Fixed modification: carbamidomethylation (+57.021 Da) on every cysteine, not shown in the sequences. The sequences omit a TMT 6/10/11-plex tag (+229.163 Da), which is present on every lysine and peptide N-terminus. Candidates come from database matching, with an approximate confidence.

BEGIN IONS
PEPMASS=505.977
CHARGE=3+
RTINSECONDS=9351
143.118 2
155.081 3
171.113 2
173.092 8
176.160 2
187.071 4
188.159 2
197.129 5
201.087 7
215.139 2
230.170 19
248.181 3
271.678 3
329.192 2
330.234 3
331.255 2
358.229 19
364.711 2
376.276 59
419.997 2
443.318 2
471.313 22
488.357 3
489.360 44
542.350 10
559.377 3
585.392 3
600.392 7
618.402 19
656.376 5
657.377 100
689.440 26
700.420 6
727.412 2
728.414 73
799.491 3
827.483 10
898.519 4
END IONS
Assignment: QLADAVAELK
Est. probability: 0.99
Other contenders: -
Mods: only the fixed ones | Chemical formula: C62[13C]8H120N14[15N]2O20 | Matched intensity: 92% | Bonds covered: 9 of 9 | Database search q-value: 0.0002 | Organism: Homo sapiens | Precursor neutral mass: 1514.909 Da | Residues whose order the peaks leave open: none
Fragment annotation:
- 143.118: int. AV-CO
- 171.113: int. AV
- 173.092: int. AE-CO
- 187.071: int. AD
- 201.087: int. AE
- 230.170: whole tag
- 330.234: a1
- 358.229: b1
- 376.276: y1
- 443.318: a2
- 471.313: b2
- 489.360: y2
- 542.350: b3
- 600.392: y3-H2O
- 618.402: y3
- 657.377: b4
- 689.440: y4
- 700.420: a5
- 728.414: b5
- 799.491: a6
- 827.483: b6
- 898.519: b7

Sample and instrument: The origin of the sample is Homo sapiens. Conditions of this sample: material: lung tissue; clinical group: never-smoker lung adenocarcinoma without EGFR or ALK alteration; extract: tryptic peptides, high-pH reversed-phase fraction, global proteome; fraction: 21. Proteins were subjected to digestion with trypsin. Instrument = Q Exactive; fragmentation = HCD.